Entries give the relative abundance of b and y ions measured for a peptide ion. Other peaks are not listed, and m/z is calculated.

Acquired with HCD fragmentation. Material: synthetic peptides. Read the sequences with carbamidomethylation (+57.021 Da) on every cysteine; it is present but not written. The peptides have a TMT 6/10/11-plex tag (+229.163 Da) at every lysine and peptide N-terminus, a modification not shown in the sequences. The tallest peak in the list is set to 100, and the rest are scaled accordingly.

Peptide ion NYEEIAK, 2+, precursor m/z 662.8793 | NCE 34
765.362 100 (b4)
447.313 92 (y2)
344.213 80 (b1)
636.319 70 (b3)
376.276 69 (y1)
878.446 69 (b5)
689.440 62 (y4)
560.397 60 (y3)
981.545 52 (y6)
818.482 49 (y5)
949.483 49 (b6)
507.276 42 (b2)
345.223 2 (y4^2+)

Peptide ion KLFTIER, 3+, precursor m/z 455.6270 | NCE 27
175.119 100 (y1)
595.881 89 (b6^2+)
474.818 76 (b4^2+)
531.360 50 (b5^2+)
424.294 35 (b3^2+)
294.218 25 (b1^2+)
350.760 23 (b2^2+)
778.446 18 (y6)
665.362 16 (y5)
518.293 14 (y4)
417.246 6 (y3)
304.162 4 (y2)

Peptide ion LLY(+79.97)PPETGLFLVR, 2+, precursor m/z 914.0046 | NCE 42
343.254 100 (b1)
456.338 71 (b2)
699.368 50 (b3)
175.119 42 (y1)
1128.641 34 (y10)
805.493 20 (y7)
704.445 11 (y6)
1031.588 10 (y9)
274.187 8 (y2)
534.340 8 (y4)
387.271 7 (y3)
647.424 4 (y5)
564.824 3 (y10^2+)
934.536 3 (y8)
1022.516 3 (b6)
796.421 2 (b4)
1371.671 2 (y11)
1484.755 2 (y12)
516.298 1 (y9^2+)
1180.585 1 (b8)
1293.669 1 (b9)
1553.822 1 (b11)